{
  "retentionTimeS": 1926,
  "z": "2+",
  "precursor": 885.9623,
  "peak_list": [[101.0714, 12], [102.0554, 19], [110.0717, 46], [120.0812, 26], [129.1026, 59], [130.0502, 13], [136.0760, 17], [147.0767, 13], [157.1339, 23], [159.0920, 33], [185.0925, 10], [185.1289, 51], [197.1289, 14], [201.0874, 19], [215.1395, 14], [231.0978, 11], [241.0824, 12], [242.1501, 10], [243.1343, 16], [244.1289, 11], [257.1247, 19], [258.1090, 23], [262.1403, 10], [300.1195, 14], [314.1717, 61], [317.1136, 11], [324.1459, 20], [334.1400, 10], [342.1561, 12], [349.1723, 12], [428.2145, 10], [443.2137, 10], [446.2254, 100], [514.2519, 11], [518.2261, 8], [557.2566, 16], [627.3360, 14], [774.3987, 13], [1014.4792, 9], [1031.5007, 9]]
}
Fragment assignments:
y2 +DK	262.1403
y3 +S	349.1723
y4 +P	446.2254
y7 +SLQ	774.3987
y9 +QE	1031.5007
b2 +LA	185.1289
b3 +E	314.1717
b6 +IEA	627.3360
y1-H2O	129.1026
y2-H2O	244.1289
y4-H2O	428.2145
y5-NH3	557.2566
y9-NH3	1014.4792
a2	157.1339
internal PS	185.0925
internal AE	201.0874
internal EI-CO	215.1395
internal IQ	242.1501
internal EI	243.1343
internal QE	258.1090
internal PSD	300.1195
internal AEIE	443.2137
imm(Q)	101.0714
imm(E)	102.0554
Possible identities:
1. LAEIEAIQESLQPSDK 99%
Modifications: none | Elemental formula: C76H127N19O29 | Monoisotopic mass: 1769.9047 Da | Mass error: +3.0 ppm | Matched intensity: 67% | Cleavages seen: 8 of 15 | Source protein: Insulin-like growth factor-binding protein 4 (IGFBP4, P22692)

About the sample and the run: The analysed material came from Homo sapiens. Sample details: strain: EBV-transformed B-lymphoblastoid cell line; material: cells; medium: RPMI with 10% fetal calf serum; extract: HLA-DQ bound peptides, anti-DQ affinity purification and acid elution; method: nano-LC C18, Q Exactive data-dependent acquisition, positive mode. Fragmentation mode: HCD.